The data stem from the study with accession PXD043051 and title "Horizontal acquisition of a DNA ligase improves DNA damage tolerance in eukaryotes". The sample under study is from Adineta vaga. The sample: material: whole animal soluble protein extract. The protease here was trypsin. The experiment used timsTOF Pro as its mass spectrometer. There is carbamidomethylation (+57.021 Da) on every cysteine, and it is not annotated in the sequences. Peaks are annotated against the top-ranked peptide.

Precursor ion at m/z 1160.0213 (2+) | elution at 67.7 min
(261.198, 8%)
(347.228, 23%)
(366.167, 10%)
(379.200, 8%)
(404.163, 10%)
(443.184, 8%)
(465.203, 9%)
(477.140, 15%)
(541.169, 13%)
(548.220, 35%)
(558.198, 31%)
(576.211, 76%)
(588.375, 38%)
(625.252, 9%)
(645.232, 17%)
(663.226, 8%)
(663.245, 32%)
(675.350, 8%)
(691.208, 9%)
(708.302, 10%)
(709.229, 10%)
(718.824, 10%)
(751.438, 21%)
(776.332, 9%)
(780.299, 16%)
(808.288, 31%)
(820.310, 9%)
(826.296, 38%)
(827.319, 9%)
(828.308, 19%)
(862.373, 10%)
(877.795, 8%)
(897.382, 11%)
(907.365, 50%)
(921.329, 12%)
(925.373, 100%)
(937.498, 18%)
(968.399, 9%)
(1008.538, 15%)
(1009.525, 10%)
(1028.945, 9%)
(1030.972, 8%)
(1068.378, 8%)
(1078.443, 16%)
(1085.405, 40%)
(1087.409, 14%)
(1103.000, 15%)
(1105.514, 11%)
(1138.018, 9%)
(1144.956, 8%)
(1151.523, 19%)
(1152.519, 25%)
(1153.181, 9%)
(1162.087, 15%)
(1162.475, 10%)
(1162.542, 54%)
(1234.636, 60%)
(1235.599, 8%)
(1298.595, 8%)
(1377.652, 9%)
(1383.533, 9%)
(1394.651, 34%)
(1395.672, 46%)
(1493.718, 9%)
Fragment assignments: 347.23 [y3], 588.38 [y5], 751.44 [y6], 937.50 [y8], 1008.54 [y9], 1234.64 [y11], 1394.65 [y12], 1493.72 [y13], 477.14 [b5], 576.21 [b6], 663.25 [b7], 826.30 [b8], 925.37 [b9], 1085.41 [b10], 1377.65 [y12-NH3], 558.20 [b6-H2O], 645.23 [b7-H2O], 808.29 [b8-H2O], 907.37 [b9-H2O], 897.38 [a9], 1151.52 [precursor-NH3^2+], 404.16 [SCGV internal]
Candidate peptides:
* DGSCGVSYVCPEAGEYQISIK (0.99)
Modified residues: only the fixed ones | Chemical formula: C98H151N25O36S2 | Precursor error: +3.7 ppm | Intensity explained: 56% | Cleavages seen: 11 of 20 | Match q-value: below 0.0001 | Order not fixed by the main ion series: D1-G5, P11-E12, G14-E15, Q17-I18, S19-K21